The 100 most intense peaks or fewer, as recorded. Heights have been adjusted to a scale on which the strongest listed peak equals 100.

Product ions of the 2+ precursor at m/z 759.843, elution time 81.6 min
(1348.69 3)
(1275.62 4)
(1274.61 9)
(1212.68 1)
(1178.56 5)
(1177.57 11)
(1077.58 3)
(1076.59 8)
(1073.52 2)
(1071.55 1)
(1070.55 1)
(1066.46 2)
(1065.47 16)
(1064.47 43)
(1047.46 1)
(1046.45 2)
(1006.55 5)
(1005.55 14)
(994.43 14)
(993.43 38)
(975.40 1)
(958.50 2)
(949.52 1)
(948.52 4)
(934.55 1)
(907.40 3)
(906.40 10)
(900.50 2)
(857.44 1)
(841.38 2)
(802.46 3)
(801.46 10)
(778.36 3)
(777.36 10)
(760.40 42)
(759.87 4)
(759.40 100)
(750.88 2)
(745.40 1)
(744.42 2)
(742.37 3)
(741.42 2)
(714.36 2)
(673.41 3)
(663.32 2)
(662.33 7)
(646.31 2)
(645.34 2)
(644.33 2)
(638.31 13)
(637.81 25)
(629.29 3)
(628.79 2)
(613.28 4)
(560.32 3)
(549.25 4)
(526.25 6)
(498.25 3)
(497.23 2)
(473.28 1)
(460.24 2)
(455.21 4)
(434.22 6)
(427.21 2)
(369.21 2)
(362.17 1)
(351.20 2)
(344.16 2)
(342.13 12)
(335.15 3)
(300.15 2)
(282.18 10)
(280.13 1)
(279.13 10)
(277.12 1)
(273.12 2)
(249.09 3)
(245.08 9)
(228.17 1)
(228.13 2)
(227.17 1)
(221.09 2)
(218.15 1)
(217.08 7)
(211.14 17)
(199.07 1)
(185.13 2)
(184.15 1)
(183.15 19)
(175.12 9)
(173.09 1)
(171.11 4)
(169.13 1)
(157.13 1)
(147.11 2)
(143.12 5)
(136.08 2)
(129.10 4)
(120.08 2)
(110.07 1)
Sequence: DEPLASEDLDVC(+57.02)R
Reliability: very high, 99%
Could also be: none found
Modified residues: carbamidomethylation on C12
Elemental formula: C61H99N17O26S
Calculated mass: 1517.6668 Da
Share of listed intensity explained: 50%
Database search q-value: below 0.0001
Measured neutral mass: 1517.671 Da
Matched peaks: 1064.47 y9 | 993.43 y8 | 637.81 y11 2+ | 183.15 PL-CO internal | 211.14 PL internal | 1065.47 y9 13C | 994.43 y8 13C | 638.31 y11 2+ 13C | 342.13 b3 | 906.40 y7 | 777.36 y6 | 282.18 PLA internal | 175.12 y1 | 245.08 b2 | 1274.61 y11 | 662.33 y5 | 217.08 a2 | 434.22 y3 | 526.25 b5 | 1275.62 y11 13C | 455.21 b4 | 549.25 y4 | 613.28 b6 | 335.15 y2 | 907.40 y7 13C | 629.29 y11-NH3 2+ | 778.36 y6 13C | 628.79 y11-H2O 2+ | 1046.45 y9-H2O | 185.13 LA internal | 157.13 LA-CO internal | 184.15 PL-CO internal 13C | 1047.46 y9-H2O 13C

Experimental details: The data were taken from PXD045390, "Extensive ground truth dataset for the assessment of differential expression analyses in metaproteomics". Proteolysis: trypsin. Fragmentation was carried out by HCD, with Orbitrap Exploris 480 as the instrument.